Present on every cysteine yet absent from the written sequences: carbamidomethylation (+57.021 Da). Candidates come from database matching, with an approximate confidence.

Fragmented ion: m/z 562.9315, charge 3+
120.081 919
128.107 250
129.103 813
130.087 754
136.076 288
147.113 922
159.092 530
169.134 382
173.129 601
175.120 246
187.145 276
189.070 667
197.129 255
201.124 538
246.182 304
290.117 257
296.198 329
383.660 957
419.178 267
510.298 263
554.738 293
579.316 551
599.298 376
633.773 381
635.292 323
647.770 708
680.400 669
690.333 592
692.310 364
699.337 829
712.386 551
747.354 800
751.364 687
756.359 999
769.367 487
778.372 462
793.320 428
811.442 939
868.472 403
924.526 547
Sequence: MGTPVLEAVGDGEFVK + a calcium ion in place of two protons (+37.947 Da) (site open)
Match probability: 0.90
Next best: none in contention
Source protein: Phosphoenolpyruvate carboxykinase, cytosolic [GTP] (PCK1, P35558)
Observed mass: 1685.773 Da
Peak identities: 120.081 [Imm-F], 129.103 [y_1-H2O], 130.087 [y_1-NH3], 147.113 [y_1], 189.070 [b_2], 197.129 [y_3(2+)], 246.182 [y_2], 290.117 [b_3], 579.316 [y_5], 690.333 [y_13-H2O(2+)], 699.337 [y_13(2+)], 751.364 [y_7], 769.367 [y_15-H2O(2+)], 778.372 [y_15(2+)]

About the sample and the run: organism=Homo sapiens. Protein cleavage by trypsin. The mass spectrometer used was Q Exactive, with HCD as the fragmentation method.